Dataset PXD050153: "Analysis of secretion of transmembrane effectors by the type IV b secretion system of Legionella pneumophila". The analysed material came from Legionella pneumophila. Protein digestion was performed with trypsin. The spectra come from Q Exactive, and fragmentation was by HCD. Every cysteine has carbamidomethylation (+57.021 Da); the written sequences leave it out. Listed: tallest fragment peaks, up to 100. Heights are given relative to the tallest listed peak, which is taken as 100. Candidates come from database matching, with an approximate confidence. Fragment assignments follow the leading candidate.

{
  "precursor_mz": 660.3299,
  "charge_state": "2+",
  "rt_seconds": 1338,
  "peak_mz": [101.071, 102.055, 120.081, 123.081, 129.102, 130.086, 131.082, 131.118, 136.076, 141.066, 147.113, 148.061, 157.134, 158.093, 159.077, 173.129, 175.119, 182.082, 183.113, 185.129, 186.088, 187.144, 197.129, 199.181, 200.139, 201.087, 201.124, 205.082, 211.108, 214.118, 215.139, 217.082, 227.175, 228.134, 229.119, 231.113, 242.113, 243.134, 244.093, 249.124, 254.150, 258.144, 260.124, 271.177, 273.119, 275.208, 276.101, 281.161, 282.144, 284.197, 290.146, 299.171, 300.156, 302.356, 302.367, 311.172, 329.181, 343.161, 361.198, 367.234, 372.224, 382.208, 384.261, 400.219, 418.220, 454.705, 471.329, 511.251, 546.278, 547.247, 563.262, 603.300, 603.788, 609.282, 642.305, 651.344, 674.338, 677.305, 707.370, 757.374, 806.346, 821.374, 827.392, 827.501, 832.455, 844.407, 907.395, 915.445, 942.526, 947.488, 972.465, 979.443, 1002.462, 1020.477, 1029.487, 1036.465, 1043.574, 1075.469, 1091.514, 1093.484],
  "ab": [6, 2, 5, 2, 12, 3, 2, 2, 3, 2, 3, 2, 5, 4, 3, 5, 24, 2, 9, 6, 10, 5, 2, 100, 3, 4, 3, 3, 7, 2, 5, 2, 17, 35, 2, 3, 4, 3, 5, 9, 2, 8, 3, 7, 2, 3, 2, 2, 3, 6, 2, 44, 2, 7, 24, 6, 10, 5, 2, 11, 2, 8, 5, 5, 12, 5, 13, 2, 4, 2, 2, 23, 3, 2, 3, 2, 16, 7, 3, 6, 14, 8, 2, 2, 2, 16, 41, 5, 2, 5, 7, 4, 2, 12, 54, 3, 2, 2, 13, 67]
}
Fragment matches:
imm(Q): 101.071
y1-17: 158.093
y1: 175.119
GGA internal: 186.088
a2: 199.181
b2: 227.175
IGG internal: 228.134
GGAS internal: 273.119
M(+15.99)AG internal: 276.101
b3: 284.197
IGGA internal: 299.171
y2: 361.198
y3: 418.220
y8^2+: 454.705
y4: 546.278
y11^2+: 547.247
y5: 603.300
y12^2+: 603.788
y6: 674.338
y7-64: 757.374
y7: 821.374
y8-64: 844.407
y9-64: 915.445
y10-64: 972.465
y9: 979.443
y11-64: 1029.487
y10: 1036.465
y11-18: 1075.469
y11: 1093.484
Sequence: LIGGASM(+15.99)AGQGWR
Conf.: very strong
Not ruled out: none
Elemental formula: C56H90N18O17S
Precursor error: +0.0 ppm
Bond coverage: 12 of 12
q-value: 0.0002
Residues whose order the peaks leave open: none